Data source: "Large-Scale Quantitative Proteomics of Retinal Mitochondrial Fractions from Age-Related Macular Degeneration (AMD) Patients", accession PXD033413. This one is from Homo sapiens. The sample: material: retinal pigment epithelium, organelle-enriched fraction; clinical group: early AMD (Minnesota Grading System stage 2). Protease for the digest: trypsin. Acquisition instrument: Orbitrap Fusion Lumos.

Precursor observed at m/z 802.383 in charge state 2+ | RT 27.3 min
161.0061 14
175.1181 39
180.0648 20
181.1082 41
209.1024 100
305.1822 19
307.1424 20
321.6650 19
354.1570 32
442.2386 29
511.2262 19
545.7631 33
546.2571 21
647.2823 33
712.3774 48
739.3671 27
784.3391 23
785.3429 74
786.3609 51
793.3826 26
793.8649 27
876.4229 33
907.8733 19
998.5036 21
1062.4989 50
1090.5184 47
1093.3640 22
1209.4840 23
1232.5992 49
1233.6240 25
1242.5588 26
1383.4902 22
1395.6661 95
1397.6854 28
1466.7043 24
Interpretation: HAYGLGEHYNSVTR, 0.99
PTMs: none
Chemical formula: C70H102N22O22
Bond coverage: 7 of 13
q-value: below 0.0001
Source protein: Deubiquitinase OTUD6B (OTUD6B, Q8N6M0)
Position in protein: 270-283
Taxon: Homo sapiens
Observed mass: 1602.751 Da
Peak annotations:
161.0061 14 unassigned
175.1181 39 y_1
180.0648 20 unassigned
181.1082 41 a_2
209.1024 100 b_2
305.1822 19 unassigned
307.1424 20 unassigned
321.6650 19 unassigned
354.1570 32 b_3-H2O
442.2386 29 unassigned
511.2262 19 unassigned
545.7631 33 unassigned
546.2571 21 unassigned
647.2823 33 unassigned
712.3774 48 unassigned
739.3671 27 y_6
784.3391 23 unassigned
785.3429 74 unassigned
786.3609 51 unassigned
793.3826 26 precursor-H2O++
793.8649 27 precursor-NH3++
876.4229 33 y_7
907.8733 19 unassigned
998.5036 21 unassigned
1062.4989 50 y_9
1090.5184 47 unassigned
1093.3640 22 unassigned
1209.4840 23 unassigned
1232.5992 49 y_11
1233.6240 25 unassigned
1242.5588 26 unassigned
1383.4902 22 unassigned
1395.6661 95 y_12
1397.6854 28 unassigned
1466.7043 24 y_13